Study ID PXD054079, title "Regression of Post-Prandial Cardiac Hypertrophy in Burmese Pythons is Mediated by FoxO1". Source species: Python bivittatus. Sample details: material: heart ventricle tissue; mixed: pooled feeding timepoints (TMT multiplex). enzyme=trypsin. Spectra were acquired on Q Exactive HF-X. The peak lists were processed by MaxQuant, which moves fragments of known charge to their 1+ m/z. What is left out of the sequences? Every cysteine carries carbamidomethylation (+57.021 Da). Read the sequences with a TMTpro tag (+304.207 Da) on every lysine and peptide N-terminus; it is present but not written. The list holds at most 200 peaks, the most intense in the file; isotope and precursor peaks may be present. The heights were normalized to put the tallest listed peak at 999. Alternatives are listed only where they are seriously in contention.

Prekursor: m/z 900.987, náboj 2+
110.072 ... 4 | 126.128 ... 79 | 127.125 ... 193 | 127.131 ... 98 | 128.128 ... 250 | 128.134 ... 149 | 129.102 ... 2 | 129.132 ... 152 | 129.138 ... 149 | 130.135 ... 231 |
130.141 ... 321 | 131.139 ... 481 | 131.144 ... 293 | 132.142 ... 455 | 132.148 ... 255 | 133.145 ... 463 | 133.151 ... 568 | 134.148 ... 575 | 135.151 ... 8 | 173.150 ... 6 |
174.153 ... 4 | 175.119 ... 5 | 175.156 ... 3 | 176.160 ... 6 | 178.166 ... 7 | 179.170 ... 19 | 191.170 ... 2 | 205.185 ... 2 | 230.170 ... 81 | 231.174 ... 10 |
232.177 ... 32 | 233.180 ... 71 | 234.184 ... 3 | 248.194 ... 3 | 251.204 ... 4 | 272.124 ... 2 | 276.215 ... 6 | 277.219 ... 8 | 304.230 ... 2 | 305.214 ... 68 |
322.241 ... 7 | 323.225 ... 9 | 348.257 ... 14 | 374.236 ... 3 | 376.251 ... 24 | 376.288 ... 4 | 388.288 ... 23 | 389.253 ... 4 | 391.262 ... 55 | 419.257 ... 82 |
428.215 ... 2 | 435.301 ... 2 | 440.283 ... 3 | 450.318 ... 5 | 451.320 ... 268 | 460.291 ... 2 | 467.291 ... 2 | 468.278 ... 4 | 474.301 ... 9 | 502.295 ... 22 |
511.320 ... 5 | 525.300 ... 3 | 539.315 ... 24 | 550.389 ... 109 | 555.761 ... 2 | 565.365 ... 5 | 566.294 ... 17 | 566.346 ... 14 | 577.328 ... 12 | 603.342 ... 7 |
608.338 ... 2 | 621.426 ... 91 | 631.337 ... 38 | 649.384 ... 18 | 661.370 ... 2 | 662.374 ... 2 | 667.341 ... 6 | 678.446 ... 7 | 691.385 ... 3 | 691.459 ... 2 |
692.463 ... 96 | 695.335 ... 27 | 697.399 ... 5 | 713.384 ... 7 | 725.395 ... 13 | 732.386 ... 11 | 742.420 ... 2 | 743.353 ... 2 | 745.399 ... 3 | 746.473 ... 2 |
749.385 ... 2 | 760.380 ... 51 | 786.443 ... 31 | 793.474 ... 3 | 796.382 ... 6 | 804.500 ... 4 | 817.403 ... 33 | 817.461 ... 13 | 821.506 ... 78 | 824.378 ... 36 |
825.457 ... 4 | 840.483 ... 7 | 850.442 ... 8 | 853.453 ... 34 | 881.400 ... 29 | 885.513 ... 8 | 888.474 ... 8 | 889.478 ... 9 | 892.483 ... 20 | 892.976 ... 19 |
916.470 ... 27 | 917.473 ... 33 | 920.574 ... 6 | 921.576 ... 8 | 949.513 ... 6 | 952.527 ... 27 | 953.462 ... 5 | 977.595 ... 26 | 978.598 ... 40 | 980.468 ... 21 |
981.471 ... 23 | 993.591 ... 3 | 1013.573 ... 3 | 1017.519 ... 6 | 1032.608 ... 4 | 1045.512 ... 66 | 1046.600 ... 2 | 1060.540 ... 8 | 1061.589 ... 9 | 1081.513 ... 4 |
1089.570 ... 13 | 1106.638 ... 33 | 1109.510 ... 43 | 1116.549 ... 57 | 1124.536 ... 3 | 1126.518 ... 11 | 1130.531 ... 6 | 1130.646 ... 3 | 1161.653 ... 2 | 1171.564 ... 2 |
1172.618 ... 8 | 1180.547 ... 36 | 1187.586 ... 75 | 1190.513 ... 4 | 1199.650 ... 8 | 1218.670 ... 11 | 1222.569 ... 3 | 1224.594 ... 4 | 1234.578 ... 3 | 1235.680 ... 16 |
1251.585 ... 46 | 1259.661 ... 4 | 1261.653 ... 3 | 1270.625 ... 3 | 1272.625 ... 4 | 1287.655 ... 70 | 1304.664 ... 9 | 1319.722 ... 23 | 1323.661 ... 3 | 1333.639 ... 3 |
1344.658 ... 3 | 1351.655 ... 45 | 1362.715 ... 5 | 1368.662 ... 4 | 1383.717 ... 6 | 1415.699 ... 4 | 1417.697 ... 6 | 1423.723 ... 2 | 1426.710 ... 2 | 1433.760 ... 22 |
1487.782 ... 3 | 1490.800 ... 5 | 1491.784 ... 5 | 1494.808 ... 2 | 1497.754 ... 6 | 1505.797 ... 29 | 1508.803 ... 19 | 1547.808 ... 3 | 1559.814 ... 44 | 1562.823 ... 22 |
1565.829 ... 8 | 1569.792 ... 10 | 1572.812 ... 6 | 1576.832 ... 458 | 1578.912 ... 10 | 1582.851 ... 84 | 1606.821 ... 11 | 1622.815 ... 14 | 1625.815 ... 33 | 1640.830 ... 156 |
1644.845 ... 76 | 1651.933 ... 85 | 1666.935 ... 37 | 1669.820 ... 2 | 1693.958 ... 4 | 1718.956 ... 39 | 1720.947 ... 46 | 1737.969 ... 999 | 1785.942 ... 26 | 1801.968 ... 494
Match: NM(+15.99)EEGVEAAVK (very high, 99%)
Mods: oxidation on M2
Bond coverage: 10 of 10
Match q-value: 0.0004
Source protein: Protein phosphatase 1 regulatory subunit 14A (LOC103054821, A0A9F2WB76)
Location: 140-150
Species: Python bivittatus
Order taken from the database: none
Fragment ions:
126.128 reporter ion
127.125 reporter ion
127.131 reporter ion
128.128 reporter ion
128.134 reporter ion
129.132 reporter ion
129.138 reporter ion
130.135 reporter ion
130.141 reporter ion
131.139 reporter ion
131.144 reporter ion
132.142 reporter ion
132.148 reporter ion
133.145 reporter ion
133.151 reporter ion
134.148 reporter ion
135.151 reporter ion
272.124 EAA internal
305.214 tag ion
391.262 a1
419.257 b1
451.320 y1
502.295 b2-CH4SO
550.389 y2
566.294 b2
621.426 y3
631.337 b3-CH4SO
667.341 a3
692.463 y4
695.335 b3
760.380 b4-CH4SO
796.382 a4
817.403 b5-CH4SO
821.506 y5
824.378 b4
881.400 b5
916.470 b6-CH4SO
920.574 y6
977.595 y7
980.468 b6
981.471 b6 13C
1045.512 b7-CH4SO
1081.513 a7
1106.638 y8
1109.510 b7
1116.549 b8-CH4SO
1180.547 b8
1187.586 b9-CH4SO
1235.680 y9
1251.585 b9